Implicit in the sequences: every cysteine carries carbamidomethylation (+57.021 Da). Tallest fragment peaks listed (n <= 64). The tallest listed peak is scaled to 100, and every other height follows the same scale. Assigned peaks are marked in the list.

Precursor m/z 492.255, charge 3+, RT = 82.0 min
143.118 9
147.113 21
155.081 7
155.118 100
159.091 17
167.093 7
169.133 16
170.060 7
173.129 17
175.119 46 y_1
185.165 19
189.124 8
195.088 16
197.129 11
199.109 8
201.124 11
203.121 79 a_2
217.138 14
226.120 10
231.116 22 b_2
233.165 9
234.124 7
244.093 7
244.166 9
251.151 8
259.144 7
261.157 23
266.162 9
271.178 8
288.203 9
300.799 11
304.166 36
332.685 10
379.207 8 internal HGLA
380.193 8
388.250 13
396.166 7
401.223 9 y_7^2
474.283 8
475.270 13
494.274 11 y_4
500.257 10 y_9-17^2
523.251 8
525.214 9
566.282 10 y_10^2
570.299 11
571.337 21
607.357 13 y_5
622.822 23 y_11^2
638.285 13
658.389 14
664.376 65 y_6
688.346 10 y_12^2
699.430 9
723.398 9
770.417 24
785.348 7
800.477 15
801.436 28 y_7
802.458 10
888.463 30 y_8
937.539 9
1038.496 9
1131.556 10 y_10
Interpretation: VMLDQSHGLATFR
Probability correct: 0.99
Mods: none | Theoretical neutral mass: 1473.7398 Da | Precursor neutral mass: 1473.743 Da | Order taken from the database: D4-Q5, A10-F12

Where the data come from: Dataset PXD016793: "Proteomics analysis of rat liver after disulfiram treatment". This one is from Rattus norvegicus. Experimental condition: strain: Sprague-Dawley; material: liver; treatment: disulfiram; dose: 100 mg/kg body weight; medium: standard diet; time: 12 weeks. The protease here was trypsin. The measurements used Q Exactive as the mass spectrometer and HCD for fragmentation.